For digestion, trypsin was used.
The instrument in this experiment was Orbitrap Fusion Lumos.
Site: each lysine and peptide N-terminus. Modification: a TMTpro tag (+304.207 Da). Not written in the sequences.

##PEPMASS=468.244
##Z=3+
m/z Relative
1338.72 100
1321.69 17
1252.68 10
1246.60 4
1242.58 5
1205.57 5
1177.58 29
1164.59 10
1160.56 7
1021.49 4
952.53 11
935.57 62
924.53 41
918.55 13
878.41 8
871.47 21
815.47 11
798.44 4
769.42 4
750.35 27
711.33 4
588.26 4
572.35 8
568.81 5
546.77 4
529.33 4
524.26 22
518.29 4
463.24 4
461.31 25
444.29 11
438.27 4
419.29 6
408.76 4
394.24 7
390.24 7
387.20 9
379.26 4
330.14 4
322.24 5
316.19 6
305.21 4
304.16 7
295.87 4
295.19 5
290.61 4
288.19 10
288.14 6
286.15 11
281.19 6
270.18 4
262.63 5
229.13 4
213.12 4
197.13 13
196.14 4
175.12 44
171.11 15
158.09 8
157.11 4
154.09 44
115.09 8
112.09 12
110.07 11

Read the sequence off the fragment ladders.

For precursor m/z 468.244 and charge 3+: neutral mass 1401.710 Da.

y ladder from the C-terminus, baseline water + proton = 19.018:
y1 175.12: +156.10 = R
y2 304.16: +129.04 = E
y4 588.26: +284.10 = perhaps H + M(+15.99) (order unknown)
Subtract the last y ion from the whole peptide (MH+): 814.46 = a gap (residues unknown)

b series from the N-terminal end, starting value H+ (1.007):
b1 461.31: +460.30 = R with the terminal +304.21
b? 815.47: +354.16 = a gap (residues unknown)
b? 952.53: +137.06 = H
MH+ minus water minus the last b ion: 432.18 = a gap (residues unknown)

From b 952.53, y 304.16 and the neutral mass: 147.03 = M(+15.99)

Reading, N- to C-terminus: R(354.16 Da)HM(ox)ER (unresolved stretches are given as masses).

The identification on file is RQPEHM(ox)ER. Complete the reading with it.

The gap of 354.16 is QPE, calculated 354.154.
Its calculated mass is 1401.711 Da, and the precursor gives 1401.710.

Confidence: very high, 99%
Matched peaks:
  110.07 imm. H
  112.09 imm. R-NH3
  157.11 y1-H2O
  158.09 y1-NH3
  175.12 y1
  286.15 y2-H2O
  295.19 b2++
  304.16 y2
  305.21 intact tag
  387.20 y3-CH4SO
  461.31 b1
  524.26 y4-CH4SO
  572.35 b2-NH3
  588.26 y4
  750.35 y6-CH4SO
  798.44 b4-NH3
  815.47 b4
  878.41 y7-CH4SO
  924.53 a5
  952.53 b5